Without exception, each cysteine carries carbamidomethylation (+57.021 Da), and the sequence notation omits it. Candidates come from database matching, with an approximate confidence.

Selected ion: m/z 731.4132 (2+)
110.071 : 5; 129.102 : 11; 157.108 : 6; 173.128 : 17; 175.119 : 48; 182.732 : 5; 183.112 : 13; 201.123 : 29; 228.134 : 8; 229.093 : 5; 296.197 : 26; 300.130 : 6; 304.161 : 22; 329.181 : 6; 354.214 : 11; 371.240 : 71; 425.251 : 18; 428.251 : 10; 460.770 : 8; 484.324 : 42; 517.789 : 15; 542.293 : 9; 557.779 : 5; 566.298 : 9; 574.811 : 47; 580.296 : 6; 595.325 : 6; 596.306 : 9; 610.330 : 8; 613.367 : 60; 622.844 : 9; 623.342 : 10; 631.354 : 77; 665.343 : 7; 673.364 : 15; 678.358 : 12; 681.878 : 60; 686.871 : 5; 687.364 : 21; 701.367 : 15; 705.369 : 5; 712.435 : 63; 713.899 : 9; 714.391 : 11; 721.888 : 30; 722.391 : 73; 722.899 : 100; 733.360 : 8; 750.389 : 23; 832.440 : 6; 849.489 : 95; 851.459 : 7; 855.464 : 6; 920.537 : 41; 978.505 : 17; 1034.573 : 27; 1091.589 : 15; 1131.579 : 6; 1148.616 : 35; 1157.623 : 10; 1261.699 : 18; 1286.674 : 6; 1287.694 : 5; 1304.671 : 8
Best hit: VTLNNAHVELPVR
P(correct): 0.99
Competing matches: none in contention
Modifications: none
Molecular formula: C64H108N20O19
Precursor error: +1.3 ppm
Backbone bonds with an ion: 11 of 12
From protein: Apolipophorin (PSYICH_LOCUS3168, A0A9P0CET2)
Fragment matches:
m/z 175.12: y1
m/z 371.24: y3
m/z 484.32: y4
m/z 613.37: y5
m/z 712.44: y6
m/z 849.49: y7
m/z 425.25: y7^2
m/z 920.54: y8
m/z 460.77: y8^2
m/z 1034.57: y9
m/z 517.79: y9^2
m/z 1148.62: y10
m/z 574.81: y10^2
m/z 1261.70: y11
m/z 631.35: y11^2
m/z 681.88: y12^2
m/z 201.12: b2
m/z 428.25: b4
m/z 542.29: b5
m/z 750.39: b7
m/z 978.51: b9
m/z 1091.59: b10
m/z 1287.69: b12
m/z 157.11: y1-18
m/z 354.21: y3-17
m/z 566.30: y10-17^2
m/z 622.84: y11-17^2
m/z 673.36: y12-17^2
m/z 183.11: b2-18
m/z 296.20: b3-18
m/z 595.33: b6-18
m/z 596.31: b6-17
m/z 733.36: b7-17
m/z 173.13: a2
m/z 722.39: a7
m/z 722.90: precursor-17^2
m/z 228.13: int LN
m/z 229.09: int NN
m/z 300.13: int NNA
m/z 329.18: int TLN
m/z 110.07: Imm-H
m/z 623.34: y11-17^2 isotope

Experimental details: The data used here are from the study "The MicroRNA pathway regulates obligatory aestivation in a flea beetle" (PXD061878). The sample material stems from Psylliodes chrysocephalus. Whole bodies of four females pooled, urea/thiourea extraction, chloroform/methanol precipitation, trypsin digestion in RapiGest, C18 StageTip cleanup; nano-LC reversed phase on Q Exactive HF, data-dependent top-10 HCD, label-free quantification in MaxQuant. Sample conditions: material: whole body, adult females (pool of 4). The proteins were cleaved with trypsin. Which fragmentation method? HCD.